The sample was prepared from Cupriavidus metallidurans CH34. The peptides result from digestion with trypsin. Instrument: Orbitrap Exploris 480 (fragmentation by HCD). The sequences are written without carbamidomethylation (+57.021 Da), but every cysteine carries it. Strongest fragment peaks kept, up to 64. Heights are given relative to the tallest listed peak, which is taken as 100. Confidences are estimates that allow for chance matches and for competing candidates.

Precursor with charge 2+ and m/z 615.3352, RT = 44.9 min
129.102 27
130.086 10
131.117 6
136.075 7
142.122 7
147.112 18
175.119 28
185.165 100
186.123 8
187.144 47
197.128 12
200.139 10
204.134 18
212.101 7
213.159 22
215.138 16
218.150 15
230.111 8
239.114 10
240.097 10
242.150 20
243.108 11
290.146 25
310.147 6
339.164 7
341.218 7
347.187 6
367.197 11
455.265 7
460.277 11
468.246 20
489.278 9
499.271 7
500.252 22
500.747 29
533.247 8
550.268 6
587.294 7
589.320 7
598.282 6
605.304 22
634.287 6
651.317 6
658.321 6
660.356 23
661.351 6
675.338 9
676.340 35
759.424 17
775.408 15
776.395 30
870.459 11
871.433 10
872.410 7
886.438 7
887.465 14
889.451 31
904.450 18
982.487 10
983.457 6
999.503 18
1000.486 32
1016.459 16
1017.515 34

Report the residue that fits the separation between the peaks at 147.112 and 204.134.
The difference is 57.022, which corresponds to glycine (G), residue mass 57.021.

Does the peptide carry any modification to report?
No, nothing to report.

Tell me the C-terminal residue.
Lysine (K).

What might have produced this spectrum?
  VIQNVAHTYGK [99%]

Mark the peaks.
147.112: y1, 204.134: y2, 367.197: y3, 468.246: y4, 605.304: y5, 676.340: y6, 775.408: y7, 889.451: y8, 1017.515: y9, 213.159: b2, 341.218: b3, 455.265: b4, 129.102: y1-H2O, 130.086: y1-NH3, 186.123: y2-H2O, 587.294: y5-H2O, 871.433: y8-H2O, 999.503: y9-H2O, 1000.486: y9-NH3, 500.252: y9-H2O(2+), 500.747: y9-NH3(2+), 185.165: a2, 239.114: internal HT, 242.150: internal IQ, 243.108: internal QN, 136.075: Y immonium

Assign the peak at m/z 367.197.
The peak at m/z 367.197 is y3: the last 3 residues (YGK), charge 1+.